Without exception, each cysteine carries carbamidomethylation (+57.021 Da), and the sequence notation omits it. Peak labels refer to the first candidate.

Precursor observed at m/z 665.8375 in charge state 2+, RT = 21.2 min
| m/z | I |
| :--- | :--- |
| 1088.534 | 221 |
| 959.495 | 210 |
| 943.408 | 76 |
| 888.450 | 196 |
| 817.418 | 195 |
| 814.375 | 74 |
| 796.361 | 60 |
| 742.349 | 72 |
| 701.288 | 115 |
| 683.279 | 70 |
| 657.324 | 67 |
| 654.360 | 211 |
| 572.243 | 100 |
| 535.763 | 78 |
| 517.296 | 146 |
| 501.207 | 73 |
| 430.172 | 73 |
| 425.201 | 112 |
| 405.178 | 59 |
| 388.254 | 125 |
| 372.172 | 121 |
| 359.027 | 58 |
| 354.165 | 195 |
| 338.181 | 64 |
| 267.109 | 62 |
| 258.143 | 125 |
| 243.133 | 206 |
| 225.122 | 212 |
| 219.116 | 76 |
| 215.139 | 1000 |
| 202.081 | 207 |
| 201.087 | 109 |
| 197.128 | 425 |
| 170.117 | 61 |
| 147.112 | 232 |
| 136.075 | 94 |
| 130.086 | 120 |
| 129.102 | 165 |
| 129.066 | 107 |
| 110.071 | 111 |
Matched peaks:
ion	m/z
y1	147.112
y3	388.254
y4	517.296
y5	654.360
y6	817.418
y7	888.450
y8	959.495
y9	1088.534
b2	243.133
b3	372.172
b7	814.375
b8	943.408
y1-H2O	129.102
y1-NH3	130.086
y2-NH3	258.143
y9-H2O(2+)	535.763
b2-H2O	225.122
b3-H2O	354.165
b4-H2O	425.201
b7-H2O	796.361
a2	215.139
precursor-NH3(2+)	657.324
int(EA)	201.087
int(HE)	267.109
int(YHE)	430.172
int(AYHE)	501.207
immonium H	110.071
immonium Y	136.075
What it could be: {"EIEAAYHELQK": "99%"}
Modifications: none | Formula: C59H91N15O20 | Theoretical neutral mass: 1329.6565 Da | Explained intensity: 77% | Measured neutral mass: 1329.660 Da | Order taken from the database: E1-I2, L9-Q10

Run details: Enzymatic digestion was performed using trypsin. Acquisition details: instrument Q Exactive, fragmentation HCD.